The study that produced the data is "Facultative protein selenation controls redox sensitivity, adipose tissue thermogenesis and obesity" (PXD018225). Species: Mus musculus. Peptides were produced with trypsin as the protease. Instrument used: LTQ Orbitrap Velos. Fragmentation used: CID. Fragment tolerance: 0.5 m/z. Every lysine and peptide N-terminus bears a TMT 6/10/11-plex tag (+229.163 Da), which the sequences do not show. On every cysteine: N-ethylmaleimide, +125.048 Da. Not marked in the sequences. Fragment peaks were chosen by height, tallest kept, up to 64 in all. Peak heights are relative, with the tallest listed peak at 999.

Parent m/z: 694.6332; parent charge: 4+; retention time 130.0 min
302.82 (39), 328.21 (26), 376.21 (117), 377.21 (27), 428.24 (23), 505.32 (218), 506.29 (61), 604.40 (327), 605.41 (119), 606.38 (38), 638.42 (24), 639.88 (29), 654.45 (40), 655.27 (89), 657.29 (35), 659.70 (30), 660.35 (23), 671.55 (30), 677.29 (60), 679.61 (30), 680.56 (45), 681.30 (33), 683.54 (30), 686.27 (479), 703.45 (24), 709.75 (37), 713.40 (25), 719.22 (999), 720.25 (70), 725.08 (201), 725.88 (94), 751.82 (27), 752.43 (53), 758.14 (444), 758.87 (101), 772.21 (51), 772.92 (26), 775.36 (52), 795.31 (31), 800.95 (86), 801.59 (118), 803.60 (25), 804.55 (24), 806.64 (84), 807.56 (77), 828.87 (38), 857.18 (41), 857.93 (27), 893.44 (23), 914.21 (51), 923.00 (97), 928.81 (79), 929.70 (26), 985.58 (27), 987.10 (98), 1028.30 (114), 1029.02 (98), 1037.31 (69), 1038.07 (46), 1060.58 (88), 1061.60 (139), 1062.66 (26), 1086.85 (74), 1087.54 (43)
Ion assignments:
376.21: y1
505.32: y2
604.40: y3
703.45: y4
1061.60: y16 2+
654.45: b4
639.88: b10 2+
806.64: b12 2+
857.18: b13 2+
1028.30: b16-H2O 2+
377.21: y1 M+1
506.29: y2 M+1
605.41: y3 M+1
Call: LLVVPMDGSHWFTMQTVVEK 0.99
Modified residues: only the fixed ones | Chemical formula: C122[13C]8H205N27[15N]2O33S2 | Matched intensity: 23%